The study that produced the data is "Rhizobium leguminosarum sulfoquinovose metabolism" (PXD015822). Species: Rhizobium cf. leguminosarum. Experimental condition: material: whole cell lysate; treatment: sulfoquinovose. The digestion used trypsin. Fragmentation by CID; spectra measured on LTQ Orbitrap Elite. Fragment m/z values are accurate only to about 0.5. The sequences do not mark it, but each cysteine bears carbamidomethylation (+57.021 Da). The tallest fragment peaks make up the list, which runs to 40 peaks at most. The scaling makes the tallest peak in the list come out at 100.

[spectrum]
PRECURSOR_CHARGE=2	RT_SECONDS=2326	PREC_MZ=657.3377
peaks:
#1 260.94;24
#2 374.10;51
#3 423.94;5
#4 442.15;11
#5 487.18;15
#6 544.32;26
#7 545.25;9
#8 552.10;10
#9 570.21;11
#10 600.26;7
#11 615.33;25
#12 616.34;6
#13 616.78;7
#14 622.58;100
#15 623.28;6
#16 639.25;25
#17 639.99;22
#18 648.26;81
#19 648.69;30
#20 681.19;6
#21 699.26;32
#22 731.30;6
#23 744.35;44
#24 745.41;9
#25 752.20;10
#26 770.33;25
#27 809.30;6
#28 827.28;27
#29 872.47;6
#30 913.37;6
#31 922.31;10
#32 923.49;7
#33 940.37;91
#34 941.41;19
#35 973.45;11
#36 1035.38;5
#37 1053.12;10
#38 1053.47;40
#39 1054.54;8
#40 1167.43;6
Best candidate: (-17.03)-QTQTQEAGIINK
ID confidence: very high
PTMs: cyclisation to pyroglutamate on the N-terminus
Molecular formula: C55H92N16O21
Calculated mass: 1312.6623 Da
Precursor mass error: -1.1 ppm
Intensity explained: 70%
Bond coverage: 9 of 11
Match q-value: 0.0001
Stretches of unproven order: Q1-Q3
Assignments:
mz,ion
374.10,y3+
544.32,y5+
615.33,y6+
744.35,y7+
872.47,y8+
973.45,y9+
442.15,b4+
570.21,b5+
699.26,b6+
770.33,b7+
827.28,b8+
940.37,b9+
1053.47,b10+
1167.43,b11+
552.10,b5-H2O+
681.19,b6-H2O+
752.20,b7-H2O+
809.30,b8-H2O+
922.31,b9-H2O+
1035.38,b10-H2O+
487.18,y4+ or y9++
648.26,parent-H2O++
545.25,y5+ isotope
616.34,y6+ isotope
745.41,y7+ isotope
941.41,b9+ isotope
1054.54,b10+ isotope